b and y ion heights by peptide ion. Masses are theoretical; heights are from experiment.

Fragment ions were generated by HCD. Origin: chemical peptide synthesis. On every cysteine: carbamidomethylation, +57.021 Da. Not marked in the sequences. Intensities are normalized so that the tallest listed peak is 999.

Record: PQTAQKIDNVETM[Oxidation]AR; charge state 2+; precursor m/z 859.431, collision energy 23
[
175.119,160 (y1)
226.119,400 (b2)
246.156,80 (y2)
327.166,270 (b3)
393.191,100 (y3)
398.203,280 (b4)
494.239,320 (y4)
526.262,420 (b5)
623.282,220 (y5)
654.357,609 (b6)
696.351,80 (y12²⁺)
722.350,100 (y6)
746.875,999 (y13²⁺)
767.441,559 (b7)
772.375,80 (b14²⁺)
810.904,240 (y14²⁺)
836.393,749 (y7)
882.468,669 (b8)
951.420,709 (y8)
996.511,60 (b9)
1064.504,759 (y9)
1095.579,170 (b10)
1192.599,360 (y10)
1224.622,190 (b11)
1320.658,290 (y11)
1391.695,120 (y12)
1492.742,180 (y13)
]

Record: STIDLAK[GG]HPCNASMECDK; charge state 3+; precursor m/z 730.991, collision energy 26
[
147.113,40 (y1)
189.087,190 (b2)
302.171,20 (b3)
417.198,110 (b4)
422.170,40 (y3)
530.282,20 (b5)
551.213,10 (y4)
606.228,240 (y10²⁺)
674.758,150 (y11²⁺)
769.286,40 (y6)
795.827,180 (y12²⁺)
831.345,380 (y13²⁺)
840.323,20 (y7)
843.457,20 (b7)
887.887,370 (y14²⁺)
945.401,999 (y15²⁺)
954.366,40 (y8)
965.416,20 (b16²⁺)
980.516,60 (b8)
1001.943,450 (y16²⁺)
1114.396,20 (y9)
1211.449,160 (y10)
1348.508,40 (y11)
]

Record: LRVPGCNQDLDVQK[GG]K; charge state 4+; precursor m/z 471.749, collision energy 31
[
147.113,280 (y1)
262.171,110 (b5²⁺)
270.192,420 (b2)
308.692,110 (y4²⁺)
342.187,40 (b6²⁺)
366.206,50 (y5²⁺)
369.261,999 (b3)
389.251,370 (y2)
399.208,150 (b7²⁺)
422.748,80 (y6²⁺)
463.237,170 (b8²⁺)
517.309,440 (y3)
520.751,100 (b9²⁺)
523.335,729 (b5)
577.293,40 (b10²⁺)
616.378,370 (y4)
634.806,50 (b11²⁺)
683.366,360 (b6)
731.405,669 (y5)
797.409,150 (b7)
844.489,130 (y6)
959.516,100 (y7)
1040.494,70 (b9)
]

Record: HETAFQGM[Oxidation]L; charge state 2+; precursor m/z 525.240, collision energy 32
[
132.102,120 (y1)
267.109,370 (b2)
279.137,160 (y2)
293.635,90 (b5²⁺)
336.159,80 (y3)
357.664,340 (b6²⁺)
368.156,110 (b3)
386.175,440 (b7²⁺)
439.194,400 (b4)
459.692,10 (b8²⁺)
464.217,10 (y4)
586.262,519 (b5)
714.321,210 (b6)
771.342,999 (b7)
918.377,130 (b8)
]

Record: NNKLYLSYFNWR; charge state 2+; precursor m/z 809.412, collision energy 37
[
175.119,250 (y1)
229.093,300 (b2)
357.188,100 (b3)
361.198,120 (y2)
417.229,20 (b7²⁺)
470.272,340 (b4)
475.241,90 (y3)
493.248,20 (y7²⁺)
622.310,120 (y4)
633.336,50 (b5)
695.369,20 (y10²⁺)
785.373,150 (y5)
872.405,519 (y6)
985.489,519 (y7)
1148.552,999 (y8)
1261.636,539 (y9)
1389.731,70 (y10)
]

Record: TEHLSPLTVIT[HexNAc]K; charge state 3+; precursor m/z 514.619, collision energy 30
[
147.113,210 (y1)
231.098,90 (b2)
333.166,80 (b6²⁺)
368.156,999 (b3)
440.232,50 (b8²⁺)
481.241,450 (b4)
568.273,440 (b5)
778.409,40 (b7)
879.457,160 (b8)
978.525,260 (b9)
1091.609,240 (b10)
]

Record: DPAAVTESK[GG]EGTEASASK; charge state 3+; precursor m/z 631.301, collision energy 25
[
147.113,60 (y1)
213.087,300 (b2)
234.145,80 (y2)
284.124,619 (b3)
305.182,50 (y3)
355.161,669 (b4)
392.214,100 (y4)
454.230,370 (b5)
463.251,110 (y5)
507.249,30 (b9²⁺)
555.277,100 (b6)
561.275,130 (y10²⁺)
571.770,50 (b10²⁺)
592.294,120 (y6)
600.281,30 (b11²⁺)
604.791,290 (y11²⁺)
650.804,20 (b12²⁺)
669.313,150 (y12²⁺)
684.320,60 (b7)
693.341,120 (y7)
719.836,969 (y13²⁺)
750.363,519 (y8)
750.844,20 (b14²⁺)
769.371,999 (y14²⁺)
771.352,60 (b8)
804.889,729 (y15²⁺)
840.408,559 (y16²⁺)
879.405,410 (y9)
888.934,30 (y17²⁺)
1121.543,30 (y10)
1208.575,80 (y11)
1337.618,30 (y12)
1438.666,20 (y13)
]

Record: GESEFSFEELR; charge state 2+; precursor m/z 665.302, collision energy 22
[
175.119,100 (y1)
187.071,330 (b2)
274.103,180 (b3)
288.203,100 (y2)
403.146,210 (b4)
417.246,150 (y3)
464.232,100 (y7²⁺)
528.753,20 (y8²⁺)
546.288,260 (y4)
550.214,190 (b5)
572.269,300 (y9²⁺)
636.791,20 (y10²⁺)
637.246,90 (b6)
693.357,390 (y5)
780.389,999 (y6)
784.315,30 (b7)
913.357,20 (b8)
927.457,889 (y7)
1042.400,30 (b9)
1056.500,170 (y8)
1143.532,330 (y9)
1155.484,20 (b10)
]

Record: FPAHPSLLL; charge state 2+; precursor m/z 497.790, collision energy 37
[
132.102,739 (y1)
245.128,110 (b2)
245.186,320 (y2)
275.642,20 (b5²⁺)
316.166,60 (b3)
319.158,270 (b6²⁺)
375.700,10 (b7²⁺)
453.224,999 (b4)
542.355,70 (y5)
550.277,60 (b5)
637.309,300 (b6)
679.414,20 (y6)
750.393,559 (b7)
847.504,40 (y8)
863.477,90 (b8)
]

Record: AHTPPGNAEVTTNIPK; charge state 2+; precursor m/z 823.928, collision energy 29
[
209.103,410 (b2)
244.166,310 (y2)
310.151,549 (b3)
357.250,20 (y3)
620.830,60 (y12²⁺)
669.357,999 (y13²⁺)
673.388,20 (y6)
719.880,140 (y14²⁺)
772.456,20 (y7)
788.410,20 (y15²⁺)
901.499,20 (y8)
972.536,20 (y9)
974.469,10 (b10)
1143.600,40 (y11)
1240.653,120 (y12)
1290.607,30 (b13)
1337.706,539 (y13)
1403.691,70 (b14)
1438.754,110 (y14)
]

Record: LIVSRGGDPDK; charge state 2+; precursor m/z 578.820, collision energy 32
[
147.113,160 (y1)
227.175,100 (b2)
262.140,100 (y2)
359.193,699 (y3)
465.736,40 (y9²⁺)
522.278,50 (y10²⁺)
569.377,20 (b5)
588.262,20 (y6)
798.447,999 (b8)
831.396,60 (y8)
930.464,190 (y9)
1010.527,130 (b10)
1043.548,20 (y10)
]

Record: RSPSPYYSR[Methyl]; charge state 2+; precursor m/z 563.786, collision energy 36
[
189.135,699 (y1)
244.140,270 (b2)
263.143,70 (b5²⁺)
276.167,70 (y2)
344.674,20 (b6²⁺)
350.177,150 (y5²⁺)
393.693,30 (y6²⁺)
428.225,240 (b4)
439.230,80 (y3)
442.219,60 (y7²⁺)
469.722,10 (b8²⁺)
485.735,20 (y8²⁺)
602.293,80 (y4)
688.341,549 (b6)
699.346,430 (y5)
786.378,170 (y6)
851.405,240 (b7)
883.431,999 (y7)
938.437,210 (b8)
970.463,500 (y8)
]

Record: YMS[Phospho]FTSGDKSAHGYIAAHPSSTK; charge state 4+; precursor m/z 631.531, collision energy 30
[
147.113,140 (y1)
248.160,40 (y2)
260.142,170 (y5²⁺)
295.111,220 (b2)
328.672,60 (y6²⁺)
335.193,50 (y3)
364.190,40 (y7²⁺)
399.709,40 (y8²⁺)
422.225,50 (y4)
423.551,100 (y12³⁺)
447.230,40 (y13³⁺)
456.251,70 (y9²⁺)
462.109,60 (b3)
518.939,160 (y15³⁺)
519.277,999 (y5)
576.288,150 (y17³⁺)
605.299,320 (y18³⁺)
634.823,220 (y12²⁺)
638.982,559 (y19³⁺)
656.336,160 (y6)
670.341,60 (y13²⁺)
688.004,240 (y20³⁺)
713.857,120 (y14²⁺)
727.373,140 (y7)
743.671,300 (y21³⁺)
777.905,70 (y15²⁺)
787.351,70 (y22³⁺)
798.410,310 (y8)
863.929,100 (y17²⁺)
907.445,180 (y18²⁺)
911.495,140 (y9)
934.390,90 (b17²⁺)
957.969,80 (y19²⁺)
1131.579,80 (y11)
]

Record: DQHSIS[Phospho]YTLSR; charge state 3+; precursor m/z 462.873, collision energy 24
[
175.119,50 (y1)
188.121,30 (y3²⁺)
238.645,90 (y4²⁺)
244.093,30 (b2)
262.151,270 (y2)
320.177,80 (y5²⁺)
374.637,90 (b6²⁺)
375.235,500 (y3)
381.152,40 (b3)
456.168,20 (b7²⁺)
476.283,999 (y4)
506.692,30 (b8²⁺)
572.263,20 (y9²⁺)
639.346,390 (y5)
748.266,130 (b6)
911.329,20 (b7)
]